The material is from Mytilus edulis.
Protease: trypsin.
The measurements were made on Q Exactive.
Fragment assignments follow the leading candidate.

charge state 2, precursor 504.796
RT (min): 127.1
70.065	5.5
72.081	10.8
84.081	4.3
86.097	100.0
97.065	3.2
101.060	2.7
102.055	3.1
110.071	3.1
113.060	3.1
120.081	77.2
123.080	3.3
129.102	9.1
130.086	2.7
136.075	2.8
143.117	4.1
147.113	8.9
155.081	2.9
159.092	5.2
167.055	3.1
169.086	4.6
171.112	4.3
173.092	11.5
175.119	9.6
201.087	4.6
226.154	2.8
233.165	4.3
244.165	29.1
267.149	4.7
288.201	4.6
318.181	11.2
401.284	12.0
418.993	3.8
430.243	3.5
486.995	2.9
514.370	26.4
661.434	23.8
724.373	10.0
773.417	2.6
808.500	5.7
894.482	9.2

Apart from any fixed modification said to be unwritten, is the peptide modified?
No, none to report.

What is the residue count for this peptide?
8 amino acid residues.

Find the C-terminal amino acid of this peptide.
That is arginine (R).

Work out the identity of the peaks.
- 175.12: y1+ +R
- 288.20: y2+ +L
- 401.28: y3+ +L
- 514.37: y4+ +L
- 661.43: y5+ +F
- 808.50: y6+ +F
- 201.09: b2+ +EA
- 102.06: a1+
- 173.09: a2+
- 86.10: imm(L/I)
- 120.08: imm(F)

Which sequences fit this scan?
EAFFLLLR
Confidence: high, 99%
Runners-up: none

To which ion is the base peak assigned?
m/z 86.097 is imm(L/I): the immonium ion of leucine or isoleucine.

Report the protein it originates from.
SLC44A2_4_5 (MEDL_48763, A0A8S3U6C4), residues 1346 to 1353.

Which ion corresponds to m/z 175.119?
m/z 175.119, ion y1+, the last residue (R), charge 1+.

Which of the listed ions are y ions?
y1, y2, y3, y4, y5 and y6.